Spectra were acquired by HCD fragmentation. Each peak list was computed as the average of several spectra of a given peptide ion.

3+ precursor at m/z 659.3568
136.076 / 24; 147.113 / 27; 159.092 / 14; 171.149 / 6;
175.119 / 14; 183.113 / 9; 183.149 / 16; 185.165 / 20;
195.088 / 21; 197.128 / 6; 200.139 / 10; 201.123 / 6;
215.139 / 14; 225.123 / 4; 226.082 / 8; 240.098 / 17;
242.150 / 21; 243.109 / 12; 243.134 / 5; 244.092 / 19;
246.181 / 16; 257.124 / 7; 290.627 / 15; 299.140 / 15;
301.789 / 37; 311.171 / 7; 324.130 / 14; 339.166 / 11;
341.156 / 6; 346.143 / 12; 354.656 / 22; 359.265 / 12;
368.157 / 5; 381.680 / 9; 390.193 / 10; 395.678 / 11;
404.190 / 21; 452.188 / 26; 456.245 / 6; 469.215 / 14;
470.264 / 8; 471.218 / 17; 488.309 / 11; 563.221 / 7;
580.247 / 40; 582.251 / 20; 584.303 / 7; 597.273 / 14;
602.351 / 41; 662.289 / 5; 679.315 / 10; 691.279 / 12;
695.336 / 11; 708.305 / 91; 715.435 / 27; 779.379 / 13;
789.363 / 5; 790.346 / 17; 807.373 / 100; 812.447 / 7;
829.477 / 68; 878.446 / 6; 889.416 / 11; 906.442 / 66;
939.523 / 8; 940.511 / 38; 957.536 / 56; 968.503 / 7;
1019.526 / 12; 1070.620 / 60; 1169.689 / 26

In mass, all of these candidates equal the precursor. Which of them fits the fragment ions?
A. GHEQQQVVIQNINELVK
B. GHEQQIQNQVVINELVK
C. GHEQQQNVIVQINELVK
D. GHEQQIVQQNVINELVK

Answer: A
Count the b and y ions that match: 21 for A, 11 for B, 13 for C and 11 for D.

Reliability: 0.99
Peak identities: 147.113 (y1), 246.181 (y2), 359.265 (y3), 488.309 (y4), 602.351 (y5), 715.435 (y6), 829.477 (y7), 957.536 (y8), 1070.620 (y9), 1169.689 (y10), 195.088 (b2), 324.130 (b3), 452.188 (b4), 580.247 (b5), 290.627 (b5^2+), 708.305 (b6), 354.656 (b6^2+), 807.373 (b7), 404.190 (b7^2+), 906.442 (b8), 1019.526 (b9), 812.447 (y7-NH3), 939.523 (y8-H2O), 940.511 (y8-NH3), 470.264 (y8-H2O^2+), 563.221 (b5-NH3), 691.279 (b6-NH3), 346.143 (b6-NH3^2+), 789.363 (b7-H2O), 790.346 (b7-NH3), 395.678 (b7-NH3^2+), 889.416 (b8-NH3), 779.379 (a7), 878.446 (a8), 215.139 (internal-EL-CO), 225.123 (internal-EL-H2O), 226.082 (internal-NE-H2O), 242.150 (internal-IQ), 243.109 (internal-QN), 243.134 (internal-EL), 244.092 (internal-NE), 257.124 (internal-QQ), 456.245 (internal-NELV), 471.218 (internal-NINE)